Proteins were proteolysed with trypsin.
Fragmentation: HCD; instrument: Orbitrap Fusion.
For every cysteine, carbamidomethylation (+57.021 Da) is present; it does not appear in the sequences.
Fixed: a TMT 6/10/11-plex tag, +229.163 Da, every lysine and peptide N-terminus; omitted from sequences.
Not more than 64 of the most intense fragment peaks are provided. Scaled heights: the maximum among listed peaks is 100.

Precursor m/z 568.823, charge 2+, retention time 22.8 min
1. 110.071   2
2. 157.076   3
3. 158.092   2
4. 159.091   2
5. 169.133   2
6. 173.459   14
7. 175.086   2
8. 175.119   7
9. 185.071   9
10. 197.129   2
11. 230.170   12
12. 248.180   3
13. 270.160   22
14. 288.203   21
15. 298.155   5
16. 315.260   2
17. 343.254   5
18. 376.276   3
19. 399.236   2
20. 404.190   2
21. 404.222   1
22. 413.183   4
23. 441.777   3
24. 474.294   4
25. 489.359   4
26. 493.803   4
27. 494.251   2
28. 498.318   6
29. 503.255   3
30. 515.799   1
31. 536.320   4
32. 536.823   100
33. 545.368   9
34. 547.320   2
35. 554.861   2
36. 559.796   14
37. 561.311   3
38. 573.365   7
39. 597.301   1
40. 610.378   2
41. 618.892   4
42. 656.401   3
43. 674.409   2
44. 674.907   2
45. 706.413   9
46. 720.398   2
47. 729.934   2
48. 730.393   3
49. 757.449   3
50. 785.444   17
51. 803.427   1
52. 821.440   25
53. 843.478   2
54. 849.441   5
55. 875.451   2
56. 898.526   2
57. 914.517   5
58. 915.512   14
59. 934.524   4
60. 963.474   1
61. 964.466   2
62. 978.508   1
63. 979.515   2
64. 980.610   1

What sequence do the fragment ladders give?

Precursor m/z 568.823, charge 2+, neutral mass 1135.631 Da.

The b ladder begins at 1.007 (a proton) and is read from the N-terminus:
b1 343.254: +342.247 = L/I with the terminal +229.16
b2 474.294: +131.040 = M
b3 573.365: +99.071 = V
b4 720.398: +147.033 = M(+15.99)
b5 849.441: +129.043 = E
Last b -> MH+ - H2O (whole peptide): 269.19 = a gap that could be L/I + R

These singly charged ions give only part of the sequence: LMVM[Oxidation]E<269.19>. Any L could be I.

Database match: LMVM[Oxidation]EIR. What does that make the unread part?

269.19: IR, 269.185 by calculation
Calculated mass 1135.630 Da; observed 1135.631 Da.

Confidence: 0.99
Fragment matches:
m/z 536.823: parent-CH4SO++
m/z 821.440: a5
m/z 288.203: y2
m/z 785.444: b5-CH4SO
m/z 230.170: whole tag
m/z 545.368: a3
m/z 175.119: y1
m/z 573.365: b3
m/z 849.441: b5
m/z 343.254: b1
m/z 474.294: b2
m/z 656.401: b4-CH4SO
m/z 730.393: y6-CH4SO
m/z 720.398: b4
m/z 158.092: y1-NH3
m/z 399.236: y3-H2O
m/z 898.526: b6-CH4SO
m/z 315.260: a1